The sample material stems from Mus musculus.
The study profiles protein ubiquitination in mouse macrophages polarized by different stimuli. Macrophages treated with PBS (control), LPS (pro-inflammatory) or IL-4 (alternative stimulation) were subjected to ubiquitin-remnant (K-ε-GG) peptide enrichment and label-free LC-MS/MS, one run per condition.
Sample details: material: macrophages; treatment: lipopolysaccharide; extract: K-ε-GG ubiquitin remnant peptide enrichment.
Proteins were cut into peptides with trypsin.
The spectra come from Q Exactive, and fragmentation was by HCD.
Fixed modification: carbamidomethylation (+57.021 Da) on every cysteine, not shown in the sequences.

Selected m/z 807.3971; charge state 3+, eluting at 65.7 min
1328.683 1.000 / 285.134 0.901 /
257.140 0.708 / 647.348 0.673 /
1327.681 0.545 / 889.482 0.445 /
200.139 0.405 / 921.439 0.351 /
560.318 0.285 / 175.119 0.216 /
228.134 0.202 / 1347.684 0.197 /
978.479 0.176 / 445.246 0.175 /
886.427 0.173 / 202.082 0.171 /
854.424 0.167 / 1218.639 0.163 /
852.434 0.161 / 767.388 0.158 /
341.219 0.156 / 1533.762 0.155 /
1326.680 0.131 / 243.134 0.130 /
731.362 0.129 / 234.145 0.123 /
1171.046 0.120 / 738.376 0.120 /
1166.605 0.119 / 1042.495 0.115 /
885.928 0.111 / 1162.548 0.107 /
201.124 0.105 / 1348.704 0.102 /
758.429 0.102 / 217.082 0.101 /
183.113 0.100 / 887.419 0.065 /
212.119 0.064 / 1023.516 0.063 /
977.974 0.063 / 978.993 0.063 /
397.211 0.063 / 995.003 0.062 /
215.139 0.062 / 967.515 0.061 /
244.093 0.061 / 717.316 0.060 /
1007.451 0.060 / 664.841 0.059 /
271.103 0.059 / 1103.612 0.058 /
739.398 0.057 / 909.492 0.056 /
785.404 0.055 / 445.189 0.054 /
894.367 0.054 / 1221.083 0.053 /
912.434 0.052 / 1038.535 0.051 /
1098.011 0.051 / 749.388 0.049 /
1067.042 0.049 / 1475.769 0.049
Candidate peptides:
1. SGGSSGGNLGLWEDTLK(gg)SGGSLAR	fairly confident, 90%
Mods: a diglycine remnant of ubiquitin on K17
Error: -1.4 ppm
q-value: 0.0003
Protein: GRB10-interacting GYF protein 1 (Gigyf1, Q99MR1)
Organism: Mus musculus
Measured neutral mass: 2419.169 Da
What each peak is:
1328.683 1.000 = unassigned / 285.134 0.901 = unassigned /
257.140 0.708 = unassigned / 647.348 0.673 = y7+ /
1327.681 0.545 = unassigned / 889.482 0.445 = y8+ /
200.139 0.405 = unassigned / 921.439 0.351 = unassigned /
560.318 0.285 = y6+ / 175.119 0.216 = y1+ /
228.134 0.202 = unassigned / 1347.684 0.197 = y12+ /
978.479 0.176 = unassigned / 445.246 0.175 = y8++ /
886.427 0.173 = unassigned / 202.082 0.171 = b3+ /
854.424 0.167 = unassigned / 1218.639 0.163 = y11+ /
852.434 0.161 = y15++ / 767.388 0.158 = y13++ /
341.219 0.156 = unassigned / 1533.762 0.155 = y13+ /
1326.680 0.131 = unassigned / 243.134 0.130 = unassigned /
731.362 0.129 = unassigned / 234.145 0.123 = unassigned /
1171.046 0.120 = unassigned / 738.376 0.120 = unassigned /
1166.605 0.119 = unassigned / 1042.495 0.115 = unassigned /
885.928 0.111 = unassigned / 1162.548 0.107 = unassigned /
201.124 0.105 = unassigned / 1348.704 0.102 = unassigned /
758.429 0.102 = unassigned / 217.082 0.101 = unassigned /
183.113 0.100 = unassigned / 887.419 0.065 = b11+ /
212.119 0.064 = unassigned / 1023.516 0.063 = unassigned /
977.974 0.063 = unassigned / 978.993 0.063 = unassigned /
397.211 0.063 = unassigned / 995.003 0.062 = unassigned /
215.139 0.062 = unassigned / 967.515 0.061 = unassigned /
244.093 0.061 = unassigned / 717.316 0.060 = b9+ /
1007.451 0.060 = unassigned / 664.841 0.059 = unassigned /
271.103 0.059 = b4-H2O+ / 1103.612 0.058 = y10+ /
739.398 0.057 = unassigned / 909.492 0.056 = unassigned /
785.404 0.055 = unassigned / 445.189 0.054 = unassigned /
894.367 0.054 = unassigned / 1221.083 0.053 = unassigned /
912.434 0.052 = unassigned / 1038.535 0.051 = unassigned /
1098.011 0.051 = unassigned / 749.388 0.049 = unassigned /
1067.042 0.049 = unassigned / 1475.769 0.049 = unassigned